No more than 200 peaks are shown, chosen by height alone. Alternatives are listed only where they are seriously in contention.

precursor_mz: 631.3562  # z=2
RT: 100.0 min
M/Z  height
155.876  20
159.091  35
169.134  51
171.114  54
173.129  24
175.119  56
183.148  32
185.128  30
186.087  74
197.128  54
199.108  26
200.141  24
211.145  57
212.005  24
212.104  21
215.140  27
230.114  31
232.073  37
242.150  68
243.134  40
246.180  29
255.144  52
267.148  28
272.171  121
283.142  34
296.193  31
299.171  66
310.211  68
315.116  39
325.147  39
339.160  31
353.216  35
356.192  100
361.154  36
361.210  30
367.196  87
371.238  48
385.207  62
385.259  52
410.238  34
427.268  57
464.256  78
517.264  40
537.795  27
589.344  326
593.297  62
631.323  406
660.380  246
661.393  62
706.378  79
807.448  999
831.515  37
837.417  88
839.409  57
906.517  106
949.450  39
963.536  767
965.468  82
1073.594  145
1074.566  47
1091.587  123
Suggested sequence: GLQGVFAGFIPR, probability 99%
Mods: none | Formula: C60H92N16O14 | Cleavages seen: 9 of 11 | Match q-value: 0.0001 | From protein: S-adenosylmethionine mitochondrial carrier protein (g.8935, A0A1B6FG49) | Location: 237-248
Ions assigned:
171.114	b(2)+
175.119	y(1)+
183.148	internal IP-CO
186.087	internal QG
211.145	internal IP
242.150	internal LQ
255.144	y(2)-NH3+
272.171	y(2)+
299.171	b(3)+
356.192	b(4)+
385.259	y(3)+
537.795	y(10)-NH3++
589.344	y(5)+
660.380	y(6)+
807.448	y(7)+
906.517	y(8)+
963.536	y(9)+
1074.566	y(10)-NH3+
1091.587	y(10)+
Looks chimeric with: VGKPVIC(cam)ATQMLESMVK (3+), giving y(2)+ 246.180, y(4)+ 464.256, y(5)+ 593.297, y(6)+ 706.378, y(7)+ 837.417

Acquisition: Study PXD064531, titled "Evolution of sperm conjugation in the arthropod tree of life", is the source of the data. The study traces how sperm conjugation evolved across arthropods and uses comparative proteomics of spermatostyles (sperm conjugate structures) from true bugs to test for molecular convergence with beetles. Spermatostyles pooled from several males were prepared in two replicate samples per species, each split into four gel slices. Sample conditions: organism: Cuerna striata; material: spermatostyles (pooled from several males); extract: SDS-PAGE gel slice, in-gel tryptic digest; fraction: gel slice 3. Peptides were generated by digestion with trypsin. MS/MS acquired on Orbitrap Fusion Lumos.